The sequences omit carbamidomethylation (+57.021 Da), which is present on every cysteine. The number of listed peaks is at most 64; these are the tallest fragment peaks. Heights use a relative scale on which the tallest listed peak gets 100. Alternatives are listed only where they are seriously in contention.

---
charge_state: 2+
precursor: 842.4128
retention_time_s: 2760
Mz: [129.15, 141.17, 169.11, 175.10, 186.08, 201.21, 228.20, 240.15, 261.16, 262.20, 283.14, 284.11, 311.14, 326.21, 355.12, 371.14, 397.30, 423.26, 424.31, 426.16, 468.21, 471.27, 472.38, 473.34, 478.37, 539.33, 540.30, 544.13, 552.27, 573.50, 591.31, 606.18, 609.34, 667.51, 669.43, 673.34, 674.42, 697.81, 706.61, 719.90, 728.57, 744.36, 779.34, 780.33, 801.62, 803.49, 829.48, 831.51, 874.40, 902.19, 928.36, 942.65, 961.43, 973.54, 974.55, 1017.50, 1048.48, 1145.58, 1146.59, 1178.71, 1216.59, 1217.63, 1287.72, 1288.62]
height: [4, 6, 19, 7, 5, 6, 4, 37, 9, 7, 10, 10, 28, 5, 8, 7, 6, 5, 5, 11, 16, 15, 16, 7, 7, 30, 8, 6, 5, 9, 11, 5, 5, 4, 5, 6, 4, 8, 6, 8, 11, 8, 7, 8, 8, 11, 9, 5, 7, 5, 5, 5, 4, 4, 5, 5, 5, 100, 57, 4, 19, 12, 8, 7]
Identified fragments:
y1 +R	175.10
y2 +S	262.20
y4 +SE	478.37
y5 +L	591.31
y7 +PD	803.49
y8 +A	874.40
y9 +S	961.43
y10 +S	1048.48
y11 +P	1145.58
y11++	573.50
y12 +A	1216.59
y13 +A	1287.72
y15++ +PA	728.57
b3 +LDP	326.21
b4 +A	397.30
b5 +A	468.21
b6 +A	539.33
y9-H2O++	472.38
a2	201.21
a13	1178.71
b6 iso1	540.30
y11 iso1	1146.59
y12 iso1	1217.63
y13 iso1	1288.62
Candidate peptides:
  LDPAAAPSSAPDLSESR | very high, 99%
Monoisotopic mass: 1682.8111 Da
Share of listed intensity explained: 53%
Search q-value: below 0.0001
Protein match: Secreted chorismate mutase (MSMEG_2111, A0QU81)
Protein positions: 105-121
Taxon: Mycolicibacterium smegmatis
Observed mass: 1682.811 Da
Stretches of unproven order: L1-D2, P11-D12, S14-E15

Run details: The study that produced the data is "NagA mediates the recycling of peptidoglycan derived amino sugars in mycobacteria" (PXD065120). The sample is from Mycolicibacterium smegmatis. Recorded for this sample: material: whole cells; medium: Middlebrook 7H9; time: mid-exponential phase (OD600 0.8); genotype: nagA deletion mutant. The protein sample was treated with trypsin for digestion. Tandem mass spectra were obtained on Orbitrap Fusion. Fragments were measured at unit resolution, so match them within 0.5 m/z.